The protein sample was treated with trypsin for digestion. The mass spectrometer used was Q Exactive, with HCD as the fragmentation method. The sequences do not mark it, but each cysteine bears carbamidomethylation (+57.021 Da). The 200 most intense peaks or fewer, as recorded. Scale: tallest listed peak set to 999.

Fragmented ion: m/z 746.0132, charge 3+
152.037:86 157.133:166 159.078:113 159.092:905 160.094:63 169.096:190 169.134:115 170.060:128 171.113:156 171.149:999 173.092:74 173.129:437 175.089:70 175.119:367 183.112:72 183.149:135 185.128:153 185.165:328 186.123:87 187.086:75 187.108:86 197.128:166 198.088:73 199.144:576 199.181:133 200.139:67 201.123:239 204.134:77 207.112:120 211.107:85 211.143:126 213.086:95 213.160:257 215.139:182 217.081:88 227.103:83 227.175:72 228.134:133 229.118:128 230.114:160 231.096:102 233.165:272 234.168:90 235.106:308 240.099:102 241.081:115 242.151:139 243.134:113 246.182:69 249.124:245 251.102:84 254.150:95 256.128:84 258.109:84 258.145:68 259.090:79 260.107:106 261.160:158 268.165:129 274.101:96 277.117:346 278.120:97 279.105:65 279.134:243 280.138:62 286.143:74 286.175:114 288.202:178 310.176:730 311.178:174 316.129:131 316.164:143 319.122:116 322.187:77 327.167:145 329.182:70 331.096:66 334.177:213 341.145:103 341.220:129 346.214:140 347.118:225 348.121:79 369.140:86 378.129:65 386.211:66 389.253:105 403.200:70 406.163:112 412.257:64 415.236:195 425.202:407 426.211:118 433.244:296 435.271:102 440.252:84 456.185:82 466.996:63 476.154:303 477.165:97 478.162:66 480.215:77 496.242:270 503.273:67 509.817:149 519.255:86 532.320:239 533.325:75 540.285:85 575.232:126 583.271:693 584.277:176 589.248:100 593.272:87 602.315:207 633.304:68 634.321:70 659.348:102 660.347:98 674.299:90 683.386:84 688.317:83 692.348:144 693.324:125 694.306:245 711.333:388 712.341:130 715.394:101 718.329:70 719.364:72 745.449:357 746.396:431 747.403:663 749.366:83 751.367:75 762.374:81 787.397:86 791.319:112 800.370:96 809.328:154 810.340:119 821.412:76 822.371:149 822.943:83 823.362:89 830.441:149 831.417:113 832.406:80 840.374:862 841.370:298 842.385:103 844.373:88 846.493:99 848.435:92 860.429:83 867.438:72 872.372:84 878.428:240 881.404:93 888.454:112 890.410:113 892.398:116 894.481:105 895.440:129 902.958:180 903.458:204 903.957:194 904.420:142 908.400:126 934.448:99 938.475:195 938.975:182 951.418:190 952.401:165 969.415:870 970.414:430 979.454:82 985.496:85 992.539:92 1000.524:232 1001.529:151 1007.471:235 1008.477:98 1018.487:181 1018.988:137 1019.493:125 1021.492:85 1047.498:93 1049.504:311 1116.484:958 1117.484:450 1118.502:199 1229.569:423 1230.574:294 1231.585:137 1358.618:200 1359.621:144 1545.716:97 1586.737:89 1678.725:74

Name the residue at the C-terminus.
Lysine, K.

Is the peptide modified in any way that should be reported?
No, nothing to report.

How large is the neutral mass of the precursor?
2235.018 Da, calculated as (m/z − 1.00728) × 3.

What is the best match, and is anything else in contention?
VVSFVCWELFEEQSADYK
Estimated probability: 0.99

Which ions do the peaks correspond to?
159.078 = internal SA | 159.092 = W immonium | 160.094 = W immonium iso1 | 169.096 = internal VS-H2O | 171.149 = a2 | 187.108 = internal VS | 199.144 = b2 | 207.112 = internal SF-CO | 215.139 = internal EL-CO | 230.114 = internal EQ-CO | 231.096 = internal EE-CO | 233.165 = internal LF-CO | 234.168 = internal LF-CO iso1 | 235.106 = internal SF | 240.099 = internal EQ-H2O | 241.081 = internal EE-H2O | 243.134 = internal EL | 249.124 = internal FE-CO | 258.109 = internal EQ | 259.090 = internal EE | 260.107 = internal VC | 261.160 = internal LF | 268.165 = b3-H2O | 274.101 = internal SAD | 277.117 = internal FE | 278.120 = internal FE iso1 | 286.175 = b3 | 310.176 = y2 | 311.178 = y2 iso1 | 316.129 = internal WE | 316.164 = internal VSF-H2O | 319.122 = internal CW-CO | 334.177 = internal VSF | 347.118 = internal CW | 348.121 = internal CW iso1 | 406.163 = internal FEE | 415.236 = b4-H2O | 425.202 = y3 | 433.244 = b4 | 496.242 = y4 | 532.320 = b5 | 533.325 = b5 iso1 | 575.232 = internal VCWE | 583.271 = y5 | 584.277 = y5 iso1 | 589.248 = internal CWEL | 692.348 = b6 | 693.324 = y6-H2O | 694.306 = y6-NH3 | 711.333 = y6 | 712.341 = y6 iso1 | 822.371 = y7-H2O | 840.374 = y7 | 841.370 = y7 iso1 | 878.428 = b7 | 951.418 = y8-H2O | 952.401 = y8-NH3 | 969.415 = y8 | 970.414 = y8 iso1 | 1007.471 = b8 | 1008.477 = b8 iso1 | 1116.484 = y9 | 1117.484 = y9 iso1 | 1229.569 = y10 | 1230.574 = y10 iso1 | 1231.585 = y10 iso2 | 1358.618 = y11 | 1359.621 = y11 iso1

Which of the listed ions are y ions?
y2, y3, y4, y5, y6, y7, y8, y9, y10 and y11.

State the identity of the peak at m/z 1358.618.
m/z: 1358.618 | Ion: y11 | Description: the last 11 residues (ELFEEQSADYK), charge 1+